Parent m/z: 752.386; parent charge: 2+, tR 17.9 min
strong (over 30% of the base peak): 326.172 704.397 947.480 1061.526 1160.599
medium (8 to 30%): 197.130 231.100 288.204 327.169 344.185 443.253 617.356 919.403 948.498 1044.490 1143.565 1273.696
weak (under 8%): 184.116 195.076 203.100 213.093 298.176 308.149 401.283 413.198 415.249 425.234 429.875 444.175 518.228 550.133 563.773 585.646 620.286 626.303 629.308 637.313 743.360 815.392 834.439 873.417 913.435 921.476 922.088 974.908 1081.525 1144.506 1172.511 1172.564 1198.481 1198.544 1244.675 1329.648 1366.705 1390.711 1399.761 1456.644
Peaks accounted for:
288.204,y2
401.283,y3
617.356,y5
704.397,y6
947.480,y8
1061.526,y9
1160.599,y10
1273.696,y11
231.100,b2
344.185,b3
443.253,b4
1329.648,b12
1044.490,y9-NH3
1143.565,y10-NH3
326.172,b3-H2O
425.234,b4-H2O
1198.544,b11-H2O
203.100,a2
Interpretation: ETIVNNESSEILR
Match confidence: 0.95
Mods: none; Chemical formula: C62H106N18O25; Share of listed intensity explained: 66%; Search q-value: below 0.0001; Precursor neutral mass: 1502.757 Da

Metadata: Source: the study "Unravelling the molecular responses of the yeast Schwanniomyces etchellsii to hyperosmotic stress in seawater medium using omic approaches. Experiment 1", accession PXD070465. The sample: organism: Schwanniomyces etchellsii; strain: CECT 11406; material: yeast cells. Digestion of the proteins employed trypsin. Data were collected on TripleTOF 6600+.